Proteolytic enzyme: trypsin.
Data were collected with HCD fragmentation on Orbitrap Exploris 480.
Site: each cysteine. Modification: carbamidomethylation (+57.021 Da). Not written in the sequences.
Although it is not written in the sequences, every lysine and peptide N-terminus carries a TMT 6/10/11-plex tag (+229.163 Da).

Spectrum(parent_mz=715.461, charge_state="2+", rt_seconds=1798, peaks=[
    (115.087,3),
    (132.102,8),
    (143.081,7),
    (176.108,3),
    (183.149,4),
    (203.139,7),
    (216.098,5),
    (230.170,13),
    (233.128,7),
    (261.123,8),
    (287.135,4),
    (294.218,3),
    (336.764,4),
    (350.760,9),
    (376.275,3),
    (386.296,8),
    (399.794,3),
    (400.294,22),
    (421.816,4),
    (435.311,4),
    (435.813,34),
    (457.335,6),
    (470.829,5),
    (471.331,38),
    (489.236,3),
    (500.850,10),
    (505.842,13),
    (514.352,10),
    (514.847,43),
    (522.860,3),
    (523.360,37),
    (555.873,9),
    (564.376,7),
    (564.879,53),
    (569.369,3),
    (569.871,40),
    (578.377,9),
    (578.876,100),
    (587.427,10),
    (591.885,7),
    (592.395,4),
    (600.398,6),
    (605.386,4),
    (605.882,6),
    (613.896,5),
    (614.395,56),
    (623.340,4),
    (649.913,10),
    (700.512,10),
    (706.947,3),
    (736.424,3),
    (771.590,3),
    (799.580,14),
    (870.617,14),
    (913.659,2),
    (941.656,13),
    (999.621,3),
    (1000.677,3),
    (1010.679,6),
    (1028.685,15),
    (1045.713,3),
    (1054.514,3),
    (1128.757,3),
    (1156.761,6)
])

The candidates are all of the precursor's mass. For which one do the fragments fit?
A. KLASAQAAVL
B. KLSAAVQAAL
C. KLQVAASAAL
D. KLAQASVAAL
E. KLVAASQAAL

E, i.e. KLVAASQAAL.

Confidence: 99%
Fragment ions: 578.876 = b7 2+; 614.395 = b8 2+; 514.847 = b6 2+; 569.871 = b7-H2O 2+; 471.331 = b5 2+; 1028.685 = b6; 799.580 = b3; 870.617 = b4; 941.656 = b5; 505.842 = b6-H2O 2+; 230.170 = tag ion; 649.913 = b9 2+; 587.427 = b1; 700.512 = b2; 132.102 = y1; 203.139 = y2; 143.081 = int(AA); 1010.679 = b6-H2O; 605.882 = b8-NH3 2+; 216.098 = int(SQ); 605.386 = b8-H2O 2+; 287.135 = int(ASQ); 115.087 = int(AA-CO); 706.947 = precursor-NH3 2+; 771.590 = a3; 913.659 = a5